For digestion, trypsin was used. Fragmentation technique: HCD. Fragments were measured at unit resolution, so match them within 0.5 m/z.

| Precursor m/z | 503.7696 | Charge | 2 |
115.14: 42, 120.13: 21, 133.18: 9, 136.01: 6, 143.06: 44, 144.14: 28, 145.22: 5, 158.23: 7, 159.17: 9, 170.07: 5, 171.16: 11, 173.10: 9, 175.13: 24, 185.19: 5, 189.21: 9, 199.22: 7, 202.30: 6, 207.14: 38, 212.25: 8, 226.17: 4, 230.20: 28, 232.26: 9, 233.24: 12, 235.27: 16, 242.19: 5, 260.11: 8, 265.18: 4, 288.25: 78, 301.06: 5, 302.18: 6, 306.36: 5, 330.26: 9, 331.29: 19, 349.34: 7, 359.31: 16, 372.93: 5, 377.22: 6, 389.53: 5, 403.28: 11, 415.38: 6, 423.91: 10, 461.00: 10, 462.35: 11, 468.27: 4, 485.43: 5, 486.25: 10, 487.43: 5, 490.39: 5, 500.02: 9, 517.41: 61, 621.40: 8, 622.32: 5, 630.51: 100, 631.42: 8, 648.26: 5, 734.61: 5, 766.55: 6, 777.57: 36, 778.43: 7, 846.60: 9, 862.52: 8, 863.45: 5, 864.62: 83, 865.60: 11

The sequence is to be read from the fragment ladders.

Taking the precursor at m/z 503.7696 with its charge of 2+, we get a neutral mass of 1005.525 Da.

Take water plus a proton (19.018) as the start and read the y series from the C-terminus:
y1 175.13: +156.11 = R
y2 288.25: +113.12 = L/I
y3 403.28: +115.03 = D
y4 517.41: +114.13 = N
y5 630.51: +113.10 = L/I
y6 777.57: +147.06 = F
y7 864.62: +87.05 = S
From the final y ion to the full peptide (MH+): 141.91 = perhaps A + A

With a proton (1.007) as the starting point, the b ladder from the N-terminus reads:
b2 143.06: +142.05 = perhaps A + A
b3 230.20: +87.14 = S
b4 377.22: +147.02 = F
b5 490.39: +113.17 = L/I

These singly charged ions give only part of the sequence: (142.05 Da)SFLNDLR. L is written for L/I.

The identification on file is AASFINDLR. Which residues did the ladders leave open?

142.05 Da is AA, whose residues add up to 142.074.
The peptide's calculated mass is 1005.524 Da.

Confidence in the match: 0.99
Identified fragments:
115.14 → a2
120.13 → F immonium
143.06 → b2
158.23 → y1-NH3
175.13 → y1
202.30 → a3
212.25 → b3-H2O
230.20 → b3
288.25 → y2
349.34 → a4
359.31 → b4-H2O
377.22 → b4
389.53 → y6²⁺
403.28 → y3
462.35 → a5
490.39 → b5
517.41 → y4
630.51 → y5
631.42 → y5 13C
777.57 → y6
778.43 → y6 13C
846.60 → y7-H2O
864.62 → y7
865.60 → y7 13C